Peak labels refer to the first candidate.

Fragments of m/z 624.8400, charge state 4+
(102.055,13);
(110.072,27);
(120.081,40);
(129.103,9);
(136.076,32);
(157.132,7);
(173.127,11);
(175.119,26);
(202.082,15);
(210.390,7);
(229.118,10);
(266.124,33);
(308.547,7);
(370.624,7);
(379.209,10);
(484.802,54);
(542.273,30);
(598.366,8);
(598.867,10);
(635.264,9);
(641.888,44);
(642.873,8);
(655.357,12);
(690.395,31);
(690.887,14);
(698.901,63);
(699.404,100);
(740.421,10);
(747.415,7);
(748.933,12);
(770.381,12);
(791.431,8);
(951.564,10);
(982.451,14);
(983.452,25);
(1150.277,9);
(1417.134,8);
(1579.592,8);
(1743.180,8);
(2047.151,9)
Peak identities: imm. E at 102.055; imm. H at 110.072; imm. Y at 136.076; y1 at 175.119; int(NS) at 202.082; int(ID) at 229.118; b2 at 266.124; b3 at 379.209; y8++ at 484.802; b4 at 542.273; y10++ at 598.366; y10++ M+1 at 598.867; y11++ at 641.888; b5 at 655.357; y12-NH3++ at 690.395; y12++ at 698.901; y12++ M+1 at 699.404; b6 at 770.381; y8-NH3 at 951.564; b8-H2O at 982.451; b8-NH3 at 983.452
Proposed sequence: HQLYIDETVNSNIPTNLRVLR selected as M+1
Chance of being right: 0.75
Alternatives: HQLYIDETVN(deam)SNIPTNLRVLR (0.10)
The 1 Da shift has two readings: isotope or deamidation.
Protein: Fibrinogen beta chain (FGB, P02675)
Protein positions: 179-199
Protein's organism: Homo sapiens
Observed mass: 2495.331 Da (M+1 peak)

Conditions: Species sampled: Homo sapiens. Proteins were subjected to digestion with trypsin. Fragmentation = HCD.